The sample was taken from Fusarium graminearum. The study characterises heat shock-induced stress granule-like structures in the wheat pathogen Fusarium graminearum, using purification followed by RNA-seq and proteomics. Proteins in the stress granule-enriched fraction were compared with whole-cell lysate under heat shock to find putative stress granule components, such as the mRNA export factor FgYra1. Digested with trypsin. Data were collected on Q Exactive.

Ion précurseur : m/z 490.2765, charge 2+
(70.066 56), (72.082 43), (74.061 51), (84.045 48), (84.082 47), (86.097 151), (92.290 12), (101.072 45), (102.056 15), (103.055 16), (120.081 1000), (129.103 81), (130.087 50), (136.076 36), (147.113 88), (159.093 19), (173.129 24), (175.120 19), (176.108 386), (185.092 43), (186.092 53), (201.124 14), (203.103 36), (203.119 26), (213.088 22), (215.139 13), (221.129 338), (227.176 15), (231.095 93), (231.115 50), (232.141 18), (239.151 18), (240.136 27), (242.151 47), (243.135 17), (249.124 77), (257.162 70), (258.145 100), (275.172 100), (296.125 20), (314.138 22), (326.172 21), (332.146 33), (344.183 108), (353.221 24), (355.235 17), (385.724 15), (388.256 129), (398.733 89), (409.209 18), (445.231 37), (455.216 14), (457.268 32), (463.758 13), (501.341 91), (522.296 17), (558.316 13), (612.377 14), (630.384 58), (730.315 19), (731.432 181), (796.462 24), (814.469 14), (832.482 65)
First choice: FTTEILQK (confidence 0.99)
Theoretical neutral mass: 978.5386 Da
Error: -0.2 ppm
Share of listed intensity explained: 74%
Backbone bonds with an ion: 7 of 7
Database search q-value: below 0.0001
Stretches of unproven order: none
Identified fragments: 147.11 -> y1, 275.17 -> y2, 388.26 -> y3, 501.34 -> y4, 630.38 -> y5, 731.43 -> y6, 832.48 -> y7, 249.12 -> b2, 129.10 -> y1-H2O, 130.09 -> y1-NH3, 257.16 -> y2-H2O, 258.15 -> y2-NH3, 612.38 -> y5-H2O, 814.47 -> y7-H2O, 231.12 -> b2-H2O, 221.13 -> a2, 185.09 -> internal-TT-H2O, 203.10 -> internal-TT, 215.14 -> internal-EI-CO, 227.18 -> internal-IL, 242.15 -> internal-LQ, 243.14 -> internal-EI, 314.14 -> internal-TTE-H2O, 326.17 -> internal-TEI-H2O, 332.15 -> internal-TTE, 344.18 -> internal-TEI, 355.24 -> internal-ILQ, 445.23 -> internal-TTEI, 457.27 -> internal-TEIL, 74.06 -> immonium T, 84.05 -> immonium E-H2O, 84.08 -> immonium K-NH3, 86.10 -> immonium L/I, 101.07 -> immonium Q, 102.06 -> immonium E, 120.08 -> immonium F